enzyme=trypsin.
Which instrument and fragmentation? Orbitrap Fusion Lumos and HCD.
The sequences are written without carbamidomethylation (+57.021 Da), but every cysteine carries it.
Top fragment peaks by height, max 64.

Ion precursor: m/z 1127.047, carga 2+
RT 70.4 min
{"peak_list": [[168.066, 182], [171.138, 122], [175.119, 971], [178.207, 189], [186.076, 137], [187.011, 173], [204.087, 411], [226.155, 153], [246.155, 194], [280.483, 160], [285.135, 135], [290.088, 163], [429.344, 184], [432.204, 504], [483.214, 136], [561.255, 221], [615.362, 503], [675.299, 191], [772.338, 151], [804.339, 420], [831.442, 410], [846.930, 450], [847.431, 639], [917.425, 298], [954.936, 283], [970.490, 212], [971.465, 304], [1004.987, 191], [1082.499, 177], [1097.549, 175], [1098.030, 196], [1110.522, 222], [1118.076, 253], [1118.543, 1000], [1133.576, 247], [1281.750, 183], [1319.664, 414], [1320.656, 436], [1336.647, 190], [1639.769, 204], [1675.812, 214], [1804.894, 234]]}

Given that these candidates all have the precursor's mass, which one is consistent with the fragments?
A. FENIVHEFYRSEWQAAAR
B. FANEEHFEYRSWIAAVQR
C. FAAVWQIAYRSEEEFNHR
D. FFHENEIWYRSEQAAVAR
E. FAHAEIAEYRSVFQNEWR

D, which is FFHENEIWYRSEQAAVAR.

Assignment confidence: 0.99
Explained peaks: 175.12: y1+; 246.16: y2+; 615.36: y6+; 831.44: y8+; 846.93: y14++; 432.20: b3+; 561.26: b4+; 675.30: b5+; 804.34: b6+; 917.43: b7+; 954.94: b15++; 970.49: y9-NH3+; 1133.58: y10-NH3+; 1319.66: y11-NH3+; 1675.81: y14-NH3+; 1804.89: y15-NH3+; 971.47: y16-NH3++; 1118.54: p-NH3++; 285.14: internal FH; 847.43: y14++ 13C; 1320.66: y11-NH3+ 13C